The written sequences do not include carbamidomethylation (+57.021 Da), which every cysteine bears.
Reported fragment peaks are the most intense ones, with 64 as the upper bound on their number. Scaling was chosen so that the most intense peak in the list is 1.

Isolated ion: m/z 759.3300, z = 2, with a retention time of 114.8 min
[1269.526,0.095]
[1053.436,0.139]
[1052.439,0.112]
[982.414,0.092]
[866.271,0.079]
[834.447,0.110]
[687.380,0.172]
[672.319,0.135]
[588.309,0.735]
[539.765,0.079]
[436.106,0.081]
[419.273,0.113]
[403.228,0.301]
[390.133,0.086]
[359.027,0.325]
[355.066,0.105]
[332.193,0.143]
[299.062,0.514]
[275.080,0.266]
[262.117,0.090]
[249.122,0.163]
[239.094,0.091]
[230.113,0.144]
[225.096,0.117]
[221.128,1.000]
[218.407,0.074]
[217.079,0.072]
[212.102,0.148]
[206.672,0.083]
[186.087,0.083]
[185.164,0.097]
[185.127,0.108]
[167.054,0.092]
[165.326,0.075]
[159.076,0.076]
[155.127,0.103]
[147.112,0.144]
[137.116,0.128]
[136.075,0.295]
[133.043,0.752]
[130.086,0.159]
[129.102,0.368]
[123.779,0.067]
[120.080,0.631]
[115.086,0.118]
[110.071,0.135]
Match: TFCN(deam)CFVGQAGQK
Reliability: near certain, 99%
Molecular formula: C64H96N18O21S2 | Mass error: +1.0 ppm | Backbone bonds with an ion: 7 of 12 | From protein: Phospholipase A-2-activating protein (PLAA, Q9Y263) | Location: 662-674 | Species: Homo sapiens | Measured neutral mass: 1516.645 Da | Order not fixed by the main ion series: T1-F2, C3-C5, G8-Q9, G11-Q12
Identified fragments:
y1 +K: 147.112
y3 +GQ: 332.193
y4 +A: 403.228
y6 +GQ: 588.309
y7 +V: 687.380
y8 +F: 834.447
y11 +CN(deam)C: 1269.526
b2 +TF: 249.122
y1-H2O: 129.102
y1-NH3: 130.086
a2: 221.128
GQ internal: 186.087
imm(F): 120.080
imm(C(cam)): 133.043

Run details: The sample material stems from Homo sapiens. The sample: material: ectopic endometriotic stromal cells; method: SILAC spike-in standard, Q Exactive LC-MS/MS. The protein sample was treated with trypsin for digestion. Fragmentation technique: HCD.